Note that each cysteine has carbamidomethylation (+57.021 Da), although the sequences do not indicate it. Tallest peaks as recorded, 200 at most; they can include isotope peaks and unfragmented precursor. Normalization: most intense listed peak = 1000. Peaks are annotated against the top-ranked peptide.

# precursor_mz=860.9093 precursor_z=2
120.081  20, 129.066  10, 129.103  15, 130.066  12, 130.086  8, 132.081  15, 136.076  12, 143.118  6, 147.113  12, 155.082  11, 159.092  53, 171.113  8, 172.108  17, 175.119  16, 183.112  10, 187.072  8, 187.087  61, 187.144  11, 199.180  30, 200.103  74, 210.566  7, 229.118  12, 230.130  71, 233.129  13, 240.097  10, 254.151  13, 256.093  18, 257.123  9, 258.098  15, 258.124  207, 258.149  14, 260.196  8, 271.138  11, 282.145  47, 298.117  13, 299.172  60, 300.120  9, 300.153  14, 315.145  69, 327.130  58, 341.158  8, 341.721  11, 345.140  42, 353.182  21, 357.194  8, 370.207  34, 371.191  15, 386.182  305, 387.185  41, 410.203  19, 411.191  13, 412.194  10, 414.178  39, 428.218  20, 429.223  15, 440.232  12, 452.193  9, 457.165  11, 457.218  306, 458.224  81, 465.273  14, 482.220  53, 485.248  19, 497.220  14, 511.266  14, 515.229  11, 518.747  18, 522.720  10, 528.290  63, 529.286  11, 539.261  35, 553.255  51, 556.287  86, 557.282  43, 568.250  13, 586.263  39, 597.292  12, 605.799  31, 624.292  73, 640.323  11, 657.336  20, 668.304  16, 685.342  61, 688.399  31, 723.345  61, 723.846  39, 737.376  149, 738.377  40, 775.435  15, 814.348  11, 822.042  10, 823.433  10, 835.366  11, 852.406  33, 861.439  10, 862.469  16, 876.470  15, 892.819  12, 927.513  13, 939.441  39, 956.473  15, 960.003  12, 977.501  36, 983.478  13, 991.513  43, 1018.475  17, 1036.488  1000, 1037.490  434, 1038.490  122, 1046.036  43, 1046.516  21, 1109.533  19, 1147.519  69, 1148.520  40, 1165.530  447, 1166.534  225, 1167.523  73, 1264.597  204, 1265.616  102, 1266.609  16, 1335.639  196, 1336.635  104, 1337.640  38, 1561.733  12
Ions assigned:
175.12,y1 +R
482.22,y3 +CF
553.26,y4 +A
624.29,y5 +A
737.38,y6 +I
852.41,y7 +D
939.44,y8 +S
1036.49,y9 +P
518.75,y9++
1165.53,y10 +E
1264.60,y11 +V
1335.64,y12 +A
258.12,b2 +AW
386.18,b3 +Q
457.22,b4 +A
556.29,b5 +V
1018.48,y9-H2O
1147.52,y10-H2O
723.35,y13-H2O++
539.26,b5-NH3
668.30,b6-NH3
230.13,a2
429.22,a4
528.29,a5
143.12,int AV-CO
171.11,int AV
172.11,int QA-CO
200.10,int QA
229.12,int VE
282.15,int AVE-H2O
299.17,int QAV
300.12,int PSD
300.15,int AVE
315.15,int WQ
371.19,int DIAA
387.19,int SDIA
485.25,int WQAV
120.08,F immonium
159.09,W immonium
458.22,b4 13C
723.85,y13-H2O++ 13C
738.38,y6 13C
1037.49,y9 13C
1038.49,y9 13C2
1148.52,y10-H2O 13C
1166.53,y10 13C
1336.64,y12 13C
1337.64,y12 13C2
Top candidate: AWQAVEPSDIAACFR
Confidence in the match: 99%
PTMs: only the fixed ones | Molecular formula: C76H113N21O23S | Explained intensity: 77% | Backbone bonds with an ion: 12 of 14 | Species: Homo sapiens | Measured neutral mass: 1719.804 Da | Residues the ladder does not order: A1-W2, C13-F14

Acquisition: The analysed material came from Homo sapiens. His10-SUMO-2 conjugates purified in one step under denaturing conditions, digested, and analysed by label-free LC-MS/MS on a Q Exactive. Note that fragmentation was by HCD.